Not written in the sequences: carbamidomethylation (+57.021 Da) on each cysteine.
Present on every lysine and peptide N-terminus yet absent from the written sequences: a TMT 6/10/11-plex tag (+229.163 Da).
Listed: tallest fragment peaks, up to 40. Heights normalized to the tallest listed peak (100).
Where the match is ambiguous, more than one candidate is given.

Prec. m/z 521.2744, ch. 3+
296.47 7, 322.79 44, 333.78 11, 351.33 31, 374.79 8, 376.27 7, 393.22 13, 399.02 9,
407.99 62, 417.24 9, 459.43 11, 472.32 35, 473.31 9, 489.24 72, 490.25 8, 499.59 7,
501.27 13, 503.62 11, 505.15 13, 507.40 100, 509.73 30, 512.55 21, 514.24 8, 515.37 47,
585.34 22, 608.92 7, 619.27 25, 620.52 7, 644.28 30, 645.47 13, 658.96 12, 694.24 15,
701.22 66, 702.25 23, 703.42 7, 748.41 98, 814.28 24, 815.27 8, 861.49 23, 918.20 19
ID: QNFEIGHNFAR - 99%
Modified residues: only the fixed ones | Calculated mass: 1560.8000 Da | Cleavages seen: 8 of 10 | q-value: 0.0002 | Observed mass: 1560.801 Da
Identified fragments: 322.79 -> y5^2+, 351.33 -> y6^2+, 376.27 -> y3-NH3, 393.22 -> y3, 407.99 -> y7^2+, 472.32 -> b2 or y8^2+, 489.24 -> y4-H2O, 507.40 -> y4, 515.37 -> precursor-H2O^3+, 585.34 -> b8^2+, 619.27 -> b3, 644.28 -> y5, 645.47 -> y5 isotope, 658.96 -> b9^2+, 694.24 -> b10^2+, 701.22 -> y6, 702.25 -> y6 isotope, 748.41 -> b4, 814.28 -> y7, 815.27 -> y7 isotope, 861.49 -> b5

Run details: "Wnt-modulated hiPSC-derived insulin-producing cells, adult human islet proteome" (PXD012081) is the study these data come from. Derived from Homo sapiens. Cells and islets lysed, FASP digestion, TMT 11-plex labelling, offline basic pH reversed-phase fractionation into 12 fractions; nanoLC (Accucore C18, 2.5 h gradient) on Orbitrap Fusion with multi-notch SPS-MS3 quantification. The sample: run type: fraction series; material: hiPSC-derived pancreatic endocrine cells and adult pancreatic islets (mixed in TMT pool); extract: basic pH reversed-phase peptide fraction. Proteins were proteolysed with trypsin. The fragmentation method was CID, and the measurements were made on Orbitrap Fusion. The fragment scans are low resolution (about ±0.5 m/z).